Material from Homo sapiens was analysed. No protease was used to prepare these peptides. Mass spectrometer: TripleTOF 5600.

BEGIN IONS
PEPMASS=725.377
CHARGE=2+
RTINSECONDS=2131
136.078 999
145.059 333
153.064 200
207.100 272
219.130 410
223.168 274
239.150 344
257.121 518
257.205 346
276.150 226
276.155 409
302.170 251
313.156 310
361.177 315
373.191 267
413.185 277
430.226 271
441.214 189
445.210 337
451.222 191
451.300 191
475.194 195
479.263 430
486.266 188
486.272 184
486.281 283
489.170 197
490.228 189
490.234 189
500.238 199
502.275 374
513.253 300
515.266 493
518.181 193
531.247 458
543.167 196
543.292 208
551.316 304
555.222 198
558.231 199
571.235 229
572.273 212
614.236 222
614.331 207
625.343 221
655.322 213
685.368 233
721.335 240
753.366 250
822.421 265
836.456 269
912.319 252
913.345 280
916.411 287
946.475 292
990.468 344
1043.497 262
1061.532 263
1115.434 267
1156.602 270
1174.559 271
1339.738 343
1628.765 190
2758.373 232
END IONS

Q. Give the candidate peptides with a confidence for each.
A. LGMLAGAATGM[Oxidation]ALGSL (prob. 98%)

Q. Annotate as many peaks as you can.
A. {"y2": 219.130, "y3": 276.155, "b5": 486.272, "b6": 543.292, "b7": 614.331, "b8": 685.368, "y11-H2O": 946.475, "b11": 990.468, "b12-H2O": 1043.497}

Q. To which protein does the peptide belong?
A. Pleckstrin homology domain-containing family B member 2 (PLEKHB2, Q96CS7), residues 203 to 218.

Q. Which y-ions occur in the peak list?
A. y2 and y3.

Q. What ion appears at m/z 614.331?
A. m/z 614.331 is due to b7, that is, the first 7 residues (LGMLAGA), charge 1+.

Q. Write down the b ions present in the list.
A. b5, b6, b7, b8 and b11.